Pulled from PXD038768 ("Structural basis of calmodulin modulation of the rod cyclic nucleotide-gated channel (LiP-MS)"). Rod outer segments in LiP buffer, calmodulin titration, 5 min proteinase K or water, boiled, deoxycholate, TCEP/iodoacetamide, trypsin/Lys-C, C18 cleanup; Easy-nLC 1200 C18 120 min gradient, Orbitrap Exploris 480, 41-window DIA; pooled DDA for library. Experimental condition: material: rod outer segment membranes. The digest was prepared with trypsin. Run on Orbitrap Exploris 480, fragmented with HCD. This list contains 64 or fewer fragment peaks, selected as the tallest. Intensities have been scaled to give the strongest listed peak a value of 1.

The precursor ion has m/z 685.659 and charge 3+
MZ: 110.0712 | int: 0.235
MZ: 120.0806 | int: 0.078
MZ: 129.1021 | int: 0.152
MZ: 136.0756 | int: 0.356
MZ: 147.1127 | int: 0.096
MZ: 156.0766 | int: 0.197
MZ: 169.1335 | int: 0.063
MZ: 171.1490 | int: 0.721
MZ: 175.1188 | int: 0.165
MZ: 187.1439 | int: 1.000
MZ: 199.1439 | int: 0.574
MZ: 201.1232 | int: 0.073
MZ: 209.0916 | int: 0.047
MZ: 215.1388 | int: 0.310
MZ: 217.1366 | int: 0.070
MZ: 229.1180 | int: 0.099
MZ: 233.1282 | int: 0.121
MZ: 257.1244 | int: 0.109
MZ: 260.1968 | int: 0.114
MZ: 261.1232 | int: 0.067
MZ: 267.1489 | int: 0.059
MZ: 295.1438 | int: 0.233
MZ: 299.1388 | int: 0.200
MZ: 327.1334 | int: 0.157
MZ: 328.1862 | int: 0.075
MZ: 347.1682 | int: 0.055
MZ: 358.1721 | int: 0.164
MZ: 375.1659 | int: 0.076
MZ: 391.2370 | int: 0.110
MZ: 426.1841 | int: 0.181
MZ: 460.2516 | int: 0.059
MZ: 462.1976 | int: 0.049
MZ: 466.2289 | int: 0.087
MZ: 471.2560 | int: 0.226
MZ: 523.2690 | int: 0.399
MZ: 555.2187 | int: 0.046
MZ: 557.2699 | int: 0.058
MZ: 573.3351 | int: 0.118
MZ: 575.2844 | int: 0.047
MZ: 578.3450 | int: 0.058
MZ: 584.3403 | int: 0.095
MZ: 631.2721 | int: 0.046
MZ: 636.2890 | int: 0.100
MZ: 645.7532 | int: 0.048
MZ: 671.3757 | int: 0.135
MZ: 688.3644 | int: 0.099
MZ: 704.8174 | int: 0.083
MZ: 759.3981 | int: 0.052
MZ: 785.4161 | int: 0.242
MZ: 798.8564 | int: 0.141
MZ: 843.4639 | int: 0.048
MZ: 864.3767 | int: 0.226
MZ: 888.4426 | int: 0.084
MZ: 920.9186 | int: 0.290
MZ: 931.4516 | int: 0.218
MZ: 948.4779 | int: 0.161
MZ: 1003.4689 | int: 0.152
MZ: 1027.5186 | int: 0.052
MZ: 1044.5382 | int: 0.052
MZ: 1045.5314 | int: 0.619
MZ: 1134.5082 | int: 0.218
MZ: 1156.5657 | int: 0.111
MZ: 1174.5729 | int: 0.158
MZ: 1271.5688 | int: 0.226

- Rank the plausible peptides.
  TIIMSTHHMDEADILGDR 99%

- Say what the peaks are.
  110.0712 → imm. H
175.1188 → y1
187.1439 → a2
215.1388 → b2
347.1682 → y3
460.2516 → y4
573.3351 → y5
636.2890 → y11(2+)
688.3644 → y6
704.8174 → y12(2+)
759.3981 → y7
798.8564 → y14(2+)
864.3767 → y15(2+)
888.4426 → y8
920.9186 → y16(2+)
1003.4689 → y9
1134.5082 → y10
1271.5688 → y11

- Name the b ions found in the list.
  b2.

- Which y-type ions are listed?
  y1, y3, y4, y5, y6, y7, y8, y9, y10, y11, y12, y14, y15 and y16.

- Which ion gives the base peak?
  The peak at m/z 187.1439 comes from a2, that is, the first 2 residues (TI), charge 1+, minus CO.